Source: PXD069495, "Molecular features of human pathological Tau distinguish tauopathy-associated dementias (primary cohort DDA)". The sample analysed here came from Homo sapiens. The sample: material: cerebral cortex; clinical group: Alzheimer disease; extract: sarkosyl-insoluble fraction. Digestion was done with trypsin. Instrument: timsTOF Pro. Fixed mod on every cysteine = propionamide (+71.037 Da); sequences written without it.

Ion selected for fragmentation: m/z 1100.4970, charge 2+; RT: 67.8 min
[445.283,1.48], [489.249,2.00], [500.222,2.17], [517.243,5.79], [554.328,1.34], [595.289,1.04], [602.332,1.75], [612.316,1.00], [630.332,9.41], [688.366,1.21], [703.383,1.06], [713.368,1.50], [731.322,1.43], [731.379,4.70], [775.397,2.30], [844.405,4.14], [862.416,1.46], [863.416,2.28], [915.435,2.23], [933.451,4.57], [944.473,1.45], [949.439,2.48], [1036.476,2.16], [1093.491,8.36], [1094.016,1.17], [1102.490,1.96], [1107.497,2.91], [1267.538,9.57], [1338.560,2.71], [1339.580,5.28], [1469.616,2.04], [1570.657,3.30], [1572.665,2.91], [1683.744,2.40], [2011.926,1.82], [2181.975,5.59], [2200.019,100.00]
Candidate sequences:
- GMSQLITMACGSCSNENALK - 0.99
Mods: only the fixed ones
Molecular formula: C87H150N26O32S4
Calculated mass: 2198.9792 Da
Matched intensity: 40%
Backbone bonds with an ion: 11 of 19
From protein: 4-aminobutyrate aminotransferase, mitochondrial (ABAT, P80404)
Measured neutral mass: 2198.979 Da
Order not fixed by the main ion series: G1-M2, S3-L5, N15-K20
Peak labels: {"688.366": "y6", "775.397": "y7", "949.439": "y8", "1036.476": "y9", "1093.491": "y10", "1267.538": "y11", "1338.560": "y12", "1469.616": "y13", "1570.657": "y14", "1683.744": "y15", "2011.926": "y18", "517.243": "b5", "630.332": "b6", "731.379": "b7", "862.416": "b8", "933.451": "b9", "1107.497": "b10", "500.222": "b5-NH3", "612.316": "b6-H2O", "713.368": "b7-H2O", "844.405": "b8-H2O", "915.435": "b9-H2O", "489.249": "a5", "602.332": "a6", "703.383": "a7"}